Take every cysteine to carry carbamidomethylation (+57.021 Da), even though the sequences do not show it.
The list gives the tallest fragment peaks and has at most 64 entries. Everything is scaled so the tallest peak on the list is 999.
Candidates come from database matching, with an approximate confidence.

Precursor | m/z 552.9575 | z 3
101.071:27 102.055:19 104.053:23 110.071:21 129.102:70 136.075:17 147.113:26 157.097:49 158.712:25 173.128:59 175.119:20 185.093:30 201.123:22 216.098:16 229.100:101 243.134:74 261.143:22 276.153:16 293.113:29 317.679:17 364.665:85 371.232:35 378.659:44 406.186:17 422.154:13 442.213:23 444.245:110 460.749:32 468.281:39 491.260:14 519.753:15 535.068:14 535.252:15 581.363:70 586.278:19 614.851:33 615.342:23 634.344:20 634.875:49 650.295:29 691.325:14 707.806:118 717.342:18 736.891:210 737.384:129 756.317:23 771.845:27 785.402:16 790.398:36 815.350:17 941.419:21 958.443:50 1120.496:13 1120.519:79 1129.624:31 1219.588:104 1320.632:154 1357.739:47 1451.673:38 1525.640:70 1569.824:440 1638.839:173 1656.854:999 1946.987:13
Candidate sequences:
* SPDEVLREGELEKR, probability 0.90
PTMs: none
Mass error: +1.7 ppm
Share of listed intensity explained: 45%
Backbone bonds with an ion: 6 of 13
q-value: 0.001
Protein match: Pleckstrin homology-like domain family A member 2 (PHLDA2, Q53GA4)
Precursor neutral mass: 1655.851 Da
Fragment annotation: y1 = 175.119 | y9 = 1129.624 | y10(2+) = 614.851 | y11 = 1357.739 | y12(2+) = 736.891 | y13 = 1569.824 | y13(2+) = 785.402 | b2 = 185.093 | a2 = 157.097 | precursor = 1656.854 | imm. E = 102.055

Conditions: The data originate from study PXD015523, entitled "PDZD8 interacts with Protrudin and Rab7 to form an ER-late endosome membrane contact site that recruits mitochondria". Derived from Homo sapiens. Sample details: strain: HCT116; material: cells; treatment: DSP crosslinking; extract: immunoprecipitation, on-bead tryptic digest. The digest was prepared with trypsin. Instrument: Q Exactive Plus. Processing: isotope clusters collapsed and converted to charge 1; other peaks left as measured.